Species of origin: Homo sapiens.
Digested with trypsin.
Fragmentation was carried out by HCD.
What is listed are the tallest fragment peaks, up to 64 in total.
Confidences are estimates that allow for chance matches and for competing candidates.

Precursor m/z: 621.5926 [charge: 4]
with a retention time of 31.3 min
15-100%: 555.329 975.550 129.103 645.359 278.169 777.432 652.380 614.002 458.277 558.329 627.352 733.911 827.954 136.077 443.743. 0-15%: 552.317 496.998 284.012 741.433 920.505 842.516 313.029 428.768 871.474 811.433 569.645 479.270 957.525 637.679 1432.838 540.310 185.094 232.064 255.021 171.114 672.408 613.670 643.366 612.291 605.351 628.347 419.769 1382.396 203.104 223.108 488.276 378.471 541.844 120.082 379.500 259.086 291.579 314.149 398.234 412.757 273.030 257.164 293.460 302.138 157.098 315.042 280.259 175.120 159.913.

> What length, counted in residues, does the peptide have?
Its length is 23 residues.

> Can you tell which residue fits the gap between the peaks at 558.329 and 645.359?
It works out to 87.030, which fits serine (S) (residue mass 87.032).

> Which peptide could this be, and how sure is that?
KQSTISPSTSYSLKPHSVPPVSR (99%)

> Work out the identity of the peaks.
136.077 imm(Y), 157.098 SP-28 internal, 175.120 y1, 185.094 SP internal, 257.164 b2, 278.169 y5^2, 458.277 y4, 479.270 y9-18^2, 488.276 y9^2, 540.310 b5-18, 552.317 y10^2, 555.329 y5, 558.329 b5, 613.670 y17^3, 627.352 b6-18, 645.359 b6, 652.380 y12^2, 733.911 y13^2, 741.433 y7, 777.432 y14^2, 811.433 b8-18, 827.954 y15^2, 871.474 y16^2, 957.525 y9-18, 975.550 y9